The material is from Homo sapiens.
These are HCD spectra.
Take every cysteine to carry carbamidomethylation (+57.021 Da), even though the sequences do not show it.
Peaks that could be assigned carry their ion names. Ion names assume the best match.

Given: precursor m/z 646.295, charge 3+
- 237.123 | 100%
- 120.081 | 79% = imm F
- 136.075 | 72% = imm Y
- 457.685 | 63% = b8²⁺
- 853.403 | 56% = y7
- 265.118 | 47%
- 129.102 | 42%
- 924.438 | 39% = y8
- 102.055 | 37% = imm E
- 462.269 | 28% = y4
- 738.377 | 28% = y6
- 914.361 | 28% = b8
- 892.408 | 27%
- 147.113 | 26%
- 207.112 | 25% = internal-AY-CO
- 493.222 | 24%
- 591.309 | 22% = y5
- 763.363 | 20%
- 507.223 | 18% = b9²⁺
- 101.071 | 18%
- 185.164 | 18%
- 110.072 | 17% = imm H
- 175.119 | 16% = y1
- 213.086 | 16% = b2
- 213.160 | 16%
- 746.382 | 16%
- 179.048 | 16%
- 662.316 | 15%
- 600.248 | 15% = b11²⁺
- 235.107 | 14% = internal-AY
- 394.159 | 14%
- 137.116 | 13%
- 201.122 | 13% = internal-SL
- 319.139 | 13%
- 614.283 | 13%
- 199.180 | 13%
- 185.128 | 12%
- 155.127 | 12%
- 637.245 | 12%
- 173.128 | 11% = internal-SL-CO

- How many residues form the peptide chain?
  Residues: 17.

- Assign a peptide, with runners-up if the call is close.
  PDDTHAYNVADFESLSR
Probability: 99%
Not ruled out: none

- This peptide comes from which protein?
  Collagen alpha-1(XII) chain (COL12A1, Q99715), residues 1350 to 1366.

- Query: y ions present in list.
  y1, y4, y5, y6, y7 and y8.

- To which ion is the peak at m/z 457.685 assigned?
  Peak m/z 457.685 -> b8²⁺: the first 8 residues (PDDTHAYN), charge 2+.